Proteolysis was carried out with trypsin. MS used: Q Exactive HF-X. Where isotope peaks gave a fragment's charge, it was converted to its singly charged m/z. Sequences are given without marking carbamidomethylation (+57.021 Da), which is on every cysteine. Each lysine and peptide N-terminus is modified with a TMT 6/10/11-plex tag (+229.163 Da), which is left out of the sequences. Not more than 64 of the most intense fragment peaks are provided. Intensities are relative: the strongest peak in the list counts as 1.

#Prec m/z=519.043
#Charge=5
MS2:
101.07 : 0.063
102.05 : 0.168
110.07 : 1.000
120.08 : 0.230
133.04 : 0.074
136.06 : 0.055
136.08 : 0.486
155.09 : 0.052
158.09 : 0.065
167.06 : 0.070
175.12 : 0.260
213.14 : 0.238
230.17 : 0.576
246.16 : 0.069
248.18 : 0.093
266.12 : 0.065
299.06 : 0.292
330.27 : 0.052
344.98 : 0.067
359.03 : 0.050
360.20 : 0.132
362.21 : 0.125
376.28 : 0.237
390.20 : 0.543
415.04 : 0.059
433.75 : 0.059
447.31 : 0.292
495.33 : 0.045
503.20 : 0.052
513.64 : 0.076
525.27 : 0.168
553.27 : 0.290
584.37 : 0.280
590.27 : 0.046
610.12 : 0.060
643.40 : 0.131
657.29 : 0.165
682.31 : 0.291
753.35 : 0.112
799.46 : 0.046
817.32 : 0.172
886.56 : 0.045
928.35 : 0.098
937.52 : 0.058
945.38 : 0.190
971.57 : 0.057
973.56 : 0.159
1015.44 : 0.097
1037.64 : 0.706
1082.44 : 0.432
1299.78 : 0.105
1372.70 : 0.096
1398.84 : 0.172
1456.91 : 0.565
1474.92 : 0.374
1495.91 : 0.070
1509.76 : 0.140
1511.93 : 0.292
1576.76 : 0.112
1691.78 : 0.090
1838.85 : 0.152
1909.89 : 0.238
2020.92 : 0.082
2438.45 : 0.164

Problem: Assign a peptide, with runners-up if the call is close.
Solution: CYEAFDKHHQCHCNAR, near certain, 99%

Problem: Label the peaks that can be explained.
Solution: 101.07 is immonium Q, 102.05 is immonium E, 110.07 is immonium H, 120.08 is immonium F, 133.04 is immonium C(cam), 136.08 is immonium Y, 158.09 is y1-NH3, 175.12 is y1, 230.17 is whole tag, 246.16 is y2, 266.12 is HQ internal, 360.20 is y3, 362.21 is a1, 390.20 is b1, 495.33 is KH internal, 503.20 is y4-NH3, 525.27 is a2, 553.27 is b2, 657.29 is y5, 682.31 is b3, 753.35 is b4, 817.32 is y6, 928.35 is y7-NH3, 945.38 is y7, 1015.44 is b6, 1082.44 is y8, 1372.70 is b7, 1509.76 is b8, 1576.76 is y10, 1691.78 is y11, 1838.85 is y12, 1909.89 is y13, 2020.92 is y14-H2O